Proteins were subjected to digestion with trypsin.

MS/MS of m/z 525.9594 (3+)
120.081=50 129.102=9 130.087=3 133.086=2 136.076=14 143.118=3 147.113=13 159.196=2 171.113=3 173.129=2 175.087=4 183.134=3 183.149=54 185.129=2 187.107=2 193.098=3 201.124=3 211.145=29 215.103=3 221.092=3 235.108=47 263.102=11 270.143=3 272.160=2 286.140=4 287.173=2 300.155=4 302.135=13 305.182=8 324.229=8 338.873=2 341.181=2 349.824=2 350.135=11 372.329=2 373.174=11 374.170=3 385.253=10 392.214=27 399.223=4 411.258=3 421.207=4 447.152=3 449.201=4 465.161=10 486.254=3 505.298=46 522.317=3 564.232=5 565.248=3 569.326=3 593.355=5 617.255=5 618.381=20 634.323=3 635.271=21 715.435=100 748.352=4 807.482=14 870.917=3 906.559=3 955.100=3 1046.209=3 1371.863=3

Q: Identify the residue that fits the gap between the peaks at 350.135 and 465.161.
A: Delta = 115.026; match: aspartate (D) (residue mass 115.027).

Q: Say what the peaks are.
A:
* 147.113 = y1
* 305.182 = y3
* 392.214 = y4
* 505.298 = y5
* 618.381 = y6
* 715.435 = y7
* 263.102 = b2
* 350.135 = b3
* 465.161 = b4
* 564.232 = b5
* 635.271 = b6
* 748.352 = b7
* 129.102 = y1-H2O
* 130.087 = y1-NH3
* 201.124 = y2-NH3
* 287.173 = y3-H2O
* 447.152 = b4-H2O
* 617.255 = b6-H2O
* 235.108 = a2
* 143.118 = internal-VA-CO
* 171.113 = internal-VA
* 183.149 = internal-IP-CO
* 185.129 = internal-AL
* 187.107 = internal-DV-CO
* 211.145 = internal-IP
* 215.103 = internal-DV
* 286.140 = internal-DVA
* 302.135 = internal-SDV
* 324.229 = internal-LIP
* 373.174 = internal-SDVA
* 399.223 = internal-DVAL
* 411.258 = internal-PIIS
* 449.201 = internal-FSDV
* 569.326 = internal-PIISSA
* 120.081 = immonium F
* 374.170 = internal-SDVA iso1

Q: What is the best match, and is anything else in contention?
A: DFSDVALIPIISSAK (near certain)

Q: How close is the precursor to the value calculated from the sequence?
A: +0.5 ppm, based on a calculated m/z of 525.9591.

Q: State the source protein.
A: 2-nitropropane dioxygenase (C2842_03950, A0A0B2E3F3, Helicobacter pylori), residues 138 to 152; the same sequence is also encoded elsewhere (other genes: 15).

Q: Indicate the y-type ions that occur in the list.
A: y1, y3, y4, y5, y6 and y7.